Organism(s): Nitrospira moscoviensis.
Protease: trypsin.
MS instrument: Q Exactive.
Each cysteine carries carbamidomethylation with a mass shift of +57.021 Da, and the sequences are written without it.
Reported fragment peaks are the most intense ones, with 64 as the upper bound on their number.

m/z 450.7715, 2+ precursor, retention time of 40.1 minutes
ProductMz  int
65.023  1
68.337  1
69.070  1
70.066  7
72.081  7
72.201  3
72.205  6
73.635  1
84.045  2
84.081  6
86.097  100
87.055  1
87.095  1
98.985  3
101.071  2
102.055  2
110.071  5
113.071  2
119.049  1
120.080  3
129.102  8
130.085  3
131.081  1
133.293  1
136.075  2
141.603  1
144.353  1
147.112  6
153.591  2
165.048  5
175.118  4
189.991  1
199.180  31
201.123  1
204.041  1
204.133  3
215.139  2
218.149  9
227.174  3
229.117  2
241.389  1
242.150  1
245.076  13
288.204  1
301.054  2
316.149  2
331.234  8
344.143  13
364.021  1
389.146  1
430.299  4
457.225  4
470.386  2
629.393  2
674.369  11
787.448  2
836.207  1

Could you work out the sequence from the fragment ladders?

The neutral mass of the precursor (m/z 450.7715, 2+) is 899.528 Da.

Stepping through the y ions from the C-terminus, beginning from water plus a proton (19.018):
y1 147.112: +128.094 = K
y2 218.149: +71.037 = A
y3 331.234: +113.085 = L/I
y4 430.299: +99.065 = V
y6 674.369: +244.070 = tentatively D + E, or M(+15.99) + P, order unknown
y7 787.448: +113.079 = L/I
Difference between MH+ and the last y ion: 113.09 = L/I

Result: LL<244.070>VLAK, incomplete where a mass is shown. Read L as L or I.

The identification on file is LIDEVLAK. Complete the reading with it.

- DE: calculated 244.070, observed 244.070
The whole peptide comes to 899.533 Da, against 899.528 measured.

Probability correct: 99%
Annotated peaks: 72.081 = imm V; 84.045 = imm E-H2O; 84.081 = imm K-NH3; 86.097 = imm L/I; 102.055 = imm E; 129.102 = y1-H2O; 130.085 = y1-NH3; 147.112 = y1; 199.180 = a2; 201.123 = y2-NH3; 218.149 = y2; 227.174 = b2; 229.117 = int ID; 245.076 = int DE; 331.234 = y3; 344.143 = int DEV; 430.299 = y4; 457.225 = int IDEV; 674.369 = y6; 787.448 = y7